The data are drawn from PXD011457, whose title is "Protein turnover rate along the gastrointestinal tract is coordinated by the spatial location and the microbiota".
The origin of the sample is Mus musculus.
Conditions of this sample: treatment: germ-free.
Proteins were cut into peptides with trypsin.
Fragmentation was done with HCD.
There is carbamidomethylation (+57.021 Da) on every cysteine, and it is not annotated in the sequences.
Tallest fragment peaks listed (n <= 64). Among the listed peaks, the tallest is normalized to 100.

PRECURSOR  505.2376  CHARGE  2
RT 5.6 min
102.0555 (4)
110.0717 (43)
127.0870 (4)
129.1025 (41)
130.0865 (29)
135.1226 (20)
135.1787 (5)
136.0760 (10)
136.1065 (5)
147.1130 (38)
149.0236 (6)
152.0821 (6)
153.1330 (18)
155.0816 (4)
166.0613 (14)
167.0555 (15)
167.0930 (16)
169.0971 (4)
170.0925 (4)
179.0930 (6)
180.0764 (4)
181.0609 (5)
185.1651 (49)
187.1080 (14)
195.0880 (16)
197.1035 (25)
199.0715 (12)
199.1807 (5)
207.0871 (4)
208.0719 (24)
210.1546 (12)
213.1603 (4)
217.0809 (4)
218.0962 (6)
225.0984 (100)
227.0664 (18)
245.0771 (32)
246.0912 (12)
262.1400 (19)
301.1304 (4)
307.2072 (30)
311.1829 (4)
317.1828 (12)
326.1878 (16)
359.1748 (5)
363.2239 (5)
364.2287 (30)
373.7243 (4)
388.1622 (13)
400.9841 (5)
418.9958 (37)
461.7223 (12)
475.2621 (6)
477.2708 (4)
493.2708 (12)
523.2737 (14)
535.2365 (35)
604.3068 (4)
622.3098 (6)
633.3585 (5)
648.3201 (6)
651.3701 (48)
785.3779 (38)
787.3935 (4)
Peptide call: SHYEEGPGK(+6) [0.99]
Modifications: a heavy SILAC label on K9
Formula: C37[13C]6H62N12O16
Precursor mass error: -0.2 ppm
Bonds covered: 8 of 8
Organism: Mus musculus
Measured neutral mass: 1008.461 Da
Order taken from the database: none
Matched peaks: 102.0555 -> imm(E); 110.0717 -> imm(H); 135.1226 -> y1-H2O; 136.0760 -> imm(Y); 136.1065 -> y1-NH3; 153.1330 -> y1; 197.1035 -> a2; 207.0871 -> b2-H2O; 210.1546 -> y2; 225.0984 -> b2; 307.2072 -> y3; 364.2287 -> y4; 388.1622 -> b3; 461.7223 -> y8 2+; 475.2621 -> y5-H2O; 493.2708 -> y5; 604.3068 -> y6-H2O; 622.3098 -> y6; 785.3779 -> y7